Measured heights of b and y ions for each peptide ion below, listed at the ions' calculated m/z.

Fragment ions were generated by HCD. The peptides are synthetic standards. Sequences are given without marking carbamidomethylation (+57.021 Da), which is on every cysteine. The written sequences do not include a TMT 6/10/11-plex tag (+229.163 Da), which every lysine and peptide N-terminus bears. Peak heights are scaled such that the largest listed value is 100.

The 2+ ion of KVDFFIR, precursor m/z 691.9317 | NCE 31
(582.340) 100 "y4+"
(801.523) 92 "b3+"
(175.119) 31 "y1+"
(1208.744) 21 "b6+"
(604.876) 14 "b6++"
(548.334) 11 "b5++"
(1095.660) 10 "b5+"
(587.428) 7 "b1+"
(796.435) 5 "y6+"
(474.800) 3 "b4++"
(686.497) 3 "b2+"
(697.367) 3 "y5+"
(288.203) 2 "y2+"
(435.271) 2 "y3+"
(948.592) 2 "b4+"

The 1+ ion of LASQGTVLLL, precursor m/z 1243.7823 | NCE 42
(343.254) 100 "b1+"
(414.291) 81 "b2+"
(686.403) 56 "b5+"
(787.451) 49 "b6+"
(501.323) 42 "b3+"
(629.382) 34 "b4+"
(886.520) 12 "b7+"
(999.604) 3 "b8+"

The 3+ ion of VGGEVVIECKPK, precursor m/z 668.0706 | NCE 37
(473.328) 100 "y2+"
(671.393) 40 "b5+"
(572.324) 37 "b4+"
(770.461) 33 "b6+"
(329.239) 30 "b1+"
(495.812) 30 "y4++"
(837.487) 23 "y11++"
(765.442) 20 "b10++"
(376.276) 13 "y1+"
(560.333) 13 "y5++"
(616.875) 13 "y6++"
(883.545) 13 "b7+"
(1119.660) 13 "y5+"
(386.260) 10 "b2+"
(666.410) 10 "y7++"
(715.944) 10 "y8++"
(990.617) 10 "y4+"
(1012.588) 10 "b8+"
(1232.744) 10 "y6+"
(415.797) 7 "y3++"
(443.282) 7 "b3+"
(808.976) 3 "y10++"
(830.586) 3 "y3+"
(1172.618) 3 "b9+"
(1331.812) 3 "y7+"

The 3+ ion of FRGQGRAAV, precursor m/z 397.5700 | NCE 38
(473.283) 100 "y5+"
(118.086) 94 "y1+"
(377.239) 90 "b1+"
(658.363) 90 "y7+"
(388.224) 84 "b5++"
(267.173) 45 "b2++"
(189.123) 42 "y2+"
(590.361) 32 "b3+"
(359.714) 29 "b4++"
(601.342) 23 "y6+"
(775.441) 13 "b5+"
(295.684) 10 "b3++"
(407.736) 10 "y8++"

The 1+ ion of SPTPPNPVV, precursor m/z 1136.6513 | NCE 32
(622.356) 100 "y6+"
(515.303) 38 "b3+"
(823.451) 32 "b6+"
(317.202) 16 "b1+"
(820.456) 9 "y8+"
(1019.572) 8 "b8+"
(314.207) 5 "y3+"
(525.303) 5 "y5+"
(428.250) 2 "y4+"
(612.355) 2 "b4+"
(920.504) 2 "b7+"
(414.255) 1 "b2+"
(723.404) 1 "y7+"

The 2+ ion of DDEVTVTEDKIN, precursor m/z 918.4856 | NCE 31
(795.917) 100 "b10++"
(852.459) 64 "b11++"
(603.403) 48 "y3+"
(460.224) 42 "b2+"
(345.197) 34 "b1+"
(589.267) 32 "b3+"
(688.335) 27 "b4+"
(888.451) 24 "b6+"
(948.520) 19 "y6+"
(789.383) 15 "b5+"
(1233.568) 14 "b9+"
(1148.636) 11 "y8+"
(718.430) 10 "y4+"
(133.061) 9 "y1+"
(847.472) 7 "y5+"
(989.499) 6 "b7+"
(1047.588) 6 "y7+"
(1118.542) 5 "b8+"

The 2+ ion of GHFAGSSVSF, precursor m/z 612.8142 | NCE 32
(350.192) 100 "b5++"
(873.442) 94 "b7+"
(424.251) 81 "b2+"
(437.224) 78 "b7++"
(393.708) 75 "b6++"
(253.118) 72 "y2+"
(642.356) 66 "b4+"
(166.086) 56 "y1+"
(571.319) 50 "b3+"
(699.378) 47 "b5+"
(972.510) 47 "b8+"
(786.410) 38 "b6+"
(530.275) 31 "b9++"

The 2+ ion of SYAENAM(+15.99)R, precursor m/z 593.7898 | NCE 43
(175.119) 100 "y1+"
(680.345) 85 "b4+"
(794.388) 69 "b5+"
(551.303) 68 "b3+"
(317.202) 46 "b1+"
(480.266) 44 "b2+"
(865.425) 31 "b6+"
(322.154) 4 "y2+"

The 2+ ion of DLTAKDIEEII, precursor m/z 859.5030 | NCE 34
(737.414) 100 "b9++"
(551.829) 62 "b6++"
(672.892) 42 "b8++"
(793.956) 42 "b10++"
(345.197) 16 "b1+"
(608.371) 14 "b7++"
(458.281) 6 "b2+"
(494.316) 6 "b5++"
(559.329) 5 "b3+"
(630.366) 4 "b4+"
(245.186) 3 "y2+"
(1159.677) 3 "y8+"
(1260.725) 3 "y9+"
(1088.640) 2 "y7+"
(1102.651) 2 "b6+"
(1344.777) 2 "b8+"
(1373.809) 2 "y10+"

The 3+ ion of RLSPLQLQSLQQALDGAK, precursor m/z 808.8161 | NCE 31
(803.482) 100 "y6+"
(847.002) 70 "b13++"
(504.334) 67 "y3+"
(619.361) 66 "y4+"
(811.483) 66 "b12++"
(747.454) 62 "b11++"
(732.445) 53 "y5+"
(961.057) 40 "b15++"
(626.882) 36 "b9++"
(583.366) 31 "b8++"
(903.544) 29 "b14++"
(683.440) 27 "b4+"
(931.541) 26 "y7+"
(376.276) 22 "y1+"
(1059.600) 17 "y8+"
(462.795) 14 "b6++"
(519.337) 12 "b7++"
(447.313) 9 "y2+"
(1259.716) 9 "y10+"
(924.583) 8 "b6+"
(1165.725) 8 "b8+"
(1365.842) 8 "b10+"
(586.387) 6 "b3+"
(989.568) 6 "b16++"
(1025.086) 6 "b17++"
(1037.667) 6 "b7+"
(1493.900) 6 "b11+"
(1172.684) 5 "y9+"
(1252.757) 5 "b9+"
(466.274) 3 "y7++"
(796.524) 3 "b5+"
(386.271) 2 "b1+"
(398.766) 2 "b5++"
(530.303) 2 "y8++"
(920.031) 2 "y15++"
(1387.774) 2 "y11+"
(499.355) 1 "b2+"
(1500.858) 1 "y12+"

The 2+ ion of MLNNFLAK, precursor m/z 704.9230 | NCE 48
(361.211) 100 "b1+"
(376.276) 38 "y1+"
(447.313) 33 "y2+"
(702.381) 30 "b4+"
(474.295) 27 "b2+"
(588.338) 24 "b3+"
(849.449) 11 "b5+"
(560.397) 10 "y3+"
(707.465) 5 "y4+"
(935.551) 3 "y6+"
(962.533) 3 "b6+"
(1048.635) 1 "y7+"

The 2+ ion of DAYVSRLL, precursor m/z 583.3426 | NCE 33
(461.253) 100 "b6++"
(678.366) 45 "b4+"
(821.488) 44 "y7+"
(579.298) 43 "b3+"
(345.197) 41 "b1+"
(517.795) 29 "b7++"
(245.186) 14 "y2+"
(416.234) 13 "b2+"
(750.451) 11 "y6+"
(765.398) 10 "b5+"
(587.388) 8 "y5+"
(488.319) 7 "y4+"
(132.102) 6 "y1+"
(401.287) 2 "y3+"

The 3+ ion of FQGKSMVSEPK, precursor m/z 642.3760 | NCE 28
(473.328) 100 "y2+"
(726.900) 92 "b9++"
(618.862) 62 "b7++"
(569.328) 52 "b6++"
(689.403) 38 "y4+"
(774.945) 27 "y10++"
(662.378) 20 "b8++"
(710.915) 20 "y9++"
(377.239) 18 "b1+"
(460.292) 16 "b4++"
(788.472) 14 "y5+"
(503.808) 13 "b5++"
(505.297) 12 "b2+"
(345.205) 9 "y4++"
(376.276) 9 "y1+"
(602.371) 8 "y3+"
(919.512) 5 "y6+"
(1452.792) 4 "b9+"
(562.319) 3 "b3+"
(1006.544) 3 "y7+"